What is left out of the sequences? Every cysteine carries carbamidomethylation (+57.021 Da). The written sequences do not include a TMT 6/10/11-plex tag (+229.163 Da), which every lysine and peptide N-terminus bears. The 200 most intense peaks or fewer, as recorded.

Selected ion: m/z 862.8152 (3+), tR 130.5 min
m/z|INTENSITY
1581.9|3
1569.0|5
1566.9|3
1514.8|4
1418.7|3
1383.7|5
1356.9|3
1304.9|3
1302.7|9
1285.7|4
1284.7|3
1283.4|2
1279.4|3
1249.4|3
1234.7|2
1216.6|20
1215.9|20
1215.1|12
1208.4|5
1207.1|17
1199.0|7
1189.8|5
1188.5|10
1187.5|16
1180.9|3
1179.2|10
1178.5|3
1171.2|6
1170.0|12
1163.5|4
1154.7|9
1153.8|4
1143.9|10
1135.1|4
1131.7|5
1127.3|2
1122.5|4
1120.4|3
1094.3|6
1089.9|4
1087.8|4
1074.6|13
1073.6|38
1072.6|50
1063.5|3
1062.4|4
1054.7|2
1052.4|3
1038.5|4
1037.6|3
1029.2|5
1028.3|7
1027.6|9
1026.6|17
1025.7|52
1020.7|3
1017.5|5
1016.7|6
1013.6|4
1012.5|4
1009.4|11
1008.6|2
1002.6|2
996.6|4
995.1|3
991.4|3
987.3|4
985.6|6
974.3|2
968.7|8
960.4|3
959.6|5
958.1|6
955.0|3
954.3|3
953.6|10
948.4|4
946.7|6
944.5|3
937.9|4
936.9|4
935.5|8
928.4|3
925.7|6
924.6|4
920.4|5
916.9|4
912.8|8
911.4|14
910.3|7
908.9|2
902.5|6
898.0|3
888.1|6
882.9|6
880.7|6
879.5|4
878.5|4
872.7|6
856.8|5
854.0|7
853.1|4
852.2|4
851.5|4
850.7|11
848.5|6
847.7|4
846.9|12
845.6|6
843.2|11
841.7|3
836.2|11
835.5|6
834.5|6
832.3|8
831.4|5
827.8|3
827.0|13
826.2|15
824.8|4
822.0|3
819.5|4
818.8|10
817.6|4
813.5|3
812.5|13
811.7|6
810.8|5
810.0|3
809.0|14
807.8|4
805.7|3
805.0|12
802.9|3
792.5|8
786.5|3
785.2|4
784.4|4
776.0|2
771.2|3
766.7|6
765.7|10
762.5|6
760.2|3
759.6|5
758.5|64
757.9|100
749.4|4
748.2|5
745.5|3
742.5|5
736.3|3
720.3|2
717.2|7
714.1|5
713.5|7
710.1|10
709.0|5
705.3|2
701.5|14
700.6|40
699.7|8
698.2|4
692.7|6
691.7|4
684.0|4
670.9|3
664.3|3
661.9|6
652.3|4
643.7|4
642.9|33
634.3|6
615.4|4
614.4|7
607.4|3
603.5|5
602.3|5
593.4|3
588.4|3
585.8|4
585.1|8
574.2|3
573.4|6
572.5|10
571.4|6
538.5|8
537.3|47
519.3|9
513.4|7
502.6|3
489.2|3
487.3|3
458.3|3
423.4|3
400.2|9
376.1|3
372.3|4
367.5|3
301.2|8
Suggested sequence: AVLTVVKDDDHGILDQFSR - 99%
Formula: C109[13C]8H190N28[15N]2O35
Precursor error: +0.7 ppm
Explained intensity: 36%
Backbone bonds with an ion: 15 of 18
Source protein: PALM2-AKAP2 fusion protein (PALM2AKAP2, Q9Y2D5)
Location: 673-691
Species: Homo sapiens
Precursor neutral mass: 2585.424 Da
Fragment matches: 301.2 b1, 372.3 a2, 400.2 b2, 513.4 b3, 519.3 y4-H2O, 537.3 y4, 538.5 y4 iso1, 614.4 b4, 615.4 b4 iso1, 642.9 b8^2+ or y11-H2O^2+, 652.3 y5, 700.6 b9^2+, 713.5 b5, 757.9 b10^2+, 805.0 b18^3+, 812.5 b6, 813.5 b6 iso1, 878.5 y7, 911.4 b13^2+, 935.5 y8, 1025.7 b15^2+, 1072.6 y9, 1073.6 y9 iso1, 1143.9 y18^2+, 1187.5 y10, 1188.5 y10 iso1, 1207.1 b18^2+, 1302.7 y11, 1514.8 b10

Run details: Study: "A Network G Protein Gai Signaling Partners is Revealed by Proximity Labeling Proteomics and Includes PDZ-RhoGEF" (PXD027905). Material from Homo sapiens was analysed. Digest: trypsin. Instrument: Orbitrap Fusion, CID. Fragment masses are of low resolution, good to about 0.5 m/z.